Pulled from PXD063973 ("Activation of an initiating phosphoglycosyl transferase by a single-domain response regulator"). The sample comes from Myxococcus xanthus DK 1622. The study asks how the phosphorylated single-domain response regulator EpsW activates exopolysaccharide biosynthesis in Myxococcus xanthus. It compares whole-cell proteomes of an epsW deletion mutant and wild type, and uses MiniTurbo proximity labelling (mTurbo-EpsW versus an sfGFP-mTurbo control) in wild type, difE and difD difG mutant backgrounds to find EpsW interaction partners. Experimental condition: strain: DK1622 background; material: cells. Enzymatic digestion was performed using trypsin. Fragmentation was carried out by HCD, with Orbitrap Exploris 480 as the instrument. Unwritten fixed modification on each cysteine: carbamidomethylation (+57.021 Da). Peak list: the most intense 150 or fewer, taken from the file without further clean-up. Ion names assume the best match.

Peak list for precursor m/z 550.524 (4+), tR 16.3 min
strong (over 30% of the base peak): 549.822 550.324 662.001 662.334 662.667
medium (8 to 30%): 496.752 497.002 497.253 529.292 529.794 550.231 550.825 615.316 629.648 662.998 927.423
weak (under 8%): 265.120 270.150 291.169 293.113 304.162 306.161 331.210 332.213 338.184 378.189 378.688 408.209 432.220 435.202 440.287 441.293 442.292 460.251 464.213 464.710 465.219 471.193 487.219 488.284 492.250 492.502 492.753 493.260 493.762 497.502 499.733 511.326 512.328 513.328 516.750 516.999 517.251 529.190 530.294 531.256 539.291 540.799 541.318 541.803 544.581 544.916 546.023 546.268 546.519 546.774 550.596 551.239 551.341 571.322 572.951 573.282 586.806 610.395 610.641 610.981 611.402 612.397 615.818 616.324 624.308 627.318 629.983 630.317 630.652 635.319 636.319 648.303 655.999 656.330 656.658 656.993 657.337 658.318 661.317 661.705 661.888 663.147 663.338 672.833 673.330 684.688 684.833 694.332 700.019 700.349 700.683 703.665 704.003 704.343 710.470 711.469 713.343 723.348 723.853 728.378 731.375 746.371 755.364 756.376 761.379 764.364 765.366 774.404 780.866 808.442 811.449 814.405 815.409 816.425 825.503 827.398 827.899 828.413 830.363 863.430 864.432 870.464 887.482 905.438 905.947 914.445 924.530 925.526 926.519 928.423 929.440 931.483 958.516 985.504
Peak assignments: 331.210 [y3] | 460.251 [y4] | 731.375 [y7] | 887.482 [y8] | 529.292 [y10++] | 586.806 [y11++] | 615.316 [y12++] | 672.833 [y13++] | 723.348 [y14++] | 780.866 [y15++] | 572.951 [y16+++] | 610.641 [y17+++] | 629.648 [y18+++] | 662.001 [y19+++] | 496.752 [y19++++] | 700.019 [y20+++] | 541.318 [y5-H2O] | 648.303 [b13-NH3++] | 546.023 [precursor-H2O++++] | 546.268 [precursor-NH3++++] | 539.291 [int. PGLRD] | 332.213 [y3 isotope] | 497.002 [y19++++ isotope] | 497.253 [y19++++ 2nd isotope] | 497.502 [y19++++ 3rd isotope] | 529.794 [y10++ isotope] | 530.294 [y10++ 2nd isotope] | 546.519 [precursor-NH3++++ isotope] | 546.774 [precursor-NH3++++ 2nd isotope] | 573.282 [y16+++ isotope] | 610.981 [y17+++ isotope] | 615.818 [y12++ isotope] | 616.324 [y12++ 2nd isotope] | 629.983 [y18+++ isotope] | 630.317 [y18+++ 2nd isotope] | 630.652 [y18+++ 3rd isotope] | 662.334 [y19+++ isotope] | 662.667 [y19+++ 2nd isotope] | 662.998 [y19+++ 3rd isotope] | 673.330 [y13++ isotope] | 700.349 [y20+++ isotope] | 700.683 [y20+++ 2nd isotope] | 723.853 [y14++ isotope]
Hits:
1) TNPGLRDTDGDGIRDGVEVGR (99%)
PTMs: none
Molecular formula: C88H147N31O35
Calculated mass: 2198.0676 Da
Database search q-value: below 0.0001
Protein: Lipoprotein (MXAN_0962, Q1DDQ0)
Location: 105-125
Organism: Myxococcus xanthus
Measured neutral mass: 2198.067 Da
Order not shown by the fragments: G12-I13, D15-V17, V19-R21
Probable second peptide in the scan: TAYEM[Oxidation]ALER [z=2] - 304.162 [y2] | 488.284 [y4] | 635.319 [y5] | 764.364 [y6] | 927.423 [y7]